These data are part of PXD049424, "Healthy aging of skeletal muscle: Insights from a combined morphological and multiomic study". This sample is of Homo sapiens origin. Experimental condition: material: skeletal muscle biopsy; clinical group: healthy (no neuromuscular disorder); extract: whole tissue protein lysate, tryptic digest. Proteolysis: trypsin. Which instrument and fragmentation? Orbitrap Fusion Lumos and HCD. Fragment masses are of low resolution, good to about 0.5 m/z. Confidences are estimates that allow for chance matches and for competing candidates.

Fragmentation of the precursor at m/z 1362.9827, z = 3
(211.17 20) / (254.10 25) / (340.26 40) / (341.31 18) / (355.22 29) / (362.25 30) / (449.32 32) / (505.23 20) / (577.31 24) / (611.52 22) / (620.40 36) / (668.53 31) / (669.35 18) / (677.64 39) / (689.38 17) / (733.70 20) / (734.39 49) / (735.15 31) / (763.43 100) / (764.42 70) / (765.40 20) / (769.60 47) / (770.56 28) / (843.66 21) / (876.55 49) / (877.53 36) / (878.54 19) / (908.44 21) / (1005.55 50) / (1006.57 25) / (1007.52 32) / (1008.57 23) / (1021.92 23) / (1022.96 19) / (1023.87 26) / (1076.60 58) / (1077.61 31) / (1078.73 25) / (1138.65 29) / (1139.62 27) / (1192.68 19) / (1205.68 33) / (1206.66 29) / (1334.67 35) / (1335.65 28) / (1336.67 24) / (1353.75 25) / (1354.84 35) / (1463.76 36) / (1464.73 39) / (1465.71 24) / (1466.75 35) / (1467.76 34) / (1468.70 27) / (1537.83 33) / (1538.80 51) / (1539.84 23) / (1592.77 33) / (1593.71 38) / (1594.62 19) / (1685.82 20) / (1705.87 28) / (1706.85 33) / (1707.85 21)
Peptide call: RPTPPASGNEMTN(+0.98)LAFELDPLELEEEEAELGEQSGSAK - 0.70; RPTPPASGNEMTNLAFELDPLELEEEEAELGEQSGSAK with an M+1 precursor - 0.15; RPTPPASGN(+0.98)EMTNLAFELDPLELEEEEAELGEQSGSAK - 0.10
From protein: Isoform 2 of Voltage-dependent L-type calcium channel subunit beta-1 (CACNB1, Q02641-2)
Assignments for the first candidate:
| m/z | ion |
|---|---|
| 362.25 | y4 |
| 449.32 | y5 +S |
| 577.31 | y6 +Q |
| 763.43 | y8 +GE |
| 876.55 | y9 +L |
| 1005.55 | y10 +E |
| 1076.60 | y11 +A |
| 1205.68 | y12 +E |
| 1334.67 | y13 +E |
| 1463.76 | y14 +E |
| 1592.77 | y15 +E |
| 1705.87 | y16 +L |
| 254.10 | b2 +RP |
| 355.22 | b3 +T |
| 620.40 | b6 +PPA |
| 1007.52 | b10 |
| 1138.65 | b11 +M |
| 734.39 | b14++ +TN(+0.98)L |
| 1538.80 | b15 +A |
| 1685.82 | b16 +F |
| 843.66 | b16++ |
| 1021.92 | b19++ +ELD |
| 1192.68 | y22-H2O++ |
| 689.38 | y7-NH3 or b7-H2O |
| 1006.57 | y10 M+1 |
| 1008.57 | b10 M+1 |
| 1077.61 | y11 M+1 |
| 1206.66 | y12 M+1 |
| 1335.65 | y13 M+1 |
| 1464.73 | y14 M+1 |
| 1539.84 | b15 M+1 |
| 1593.71 | y15 M+1 |
| 1706.85 | y16 M+1 |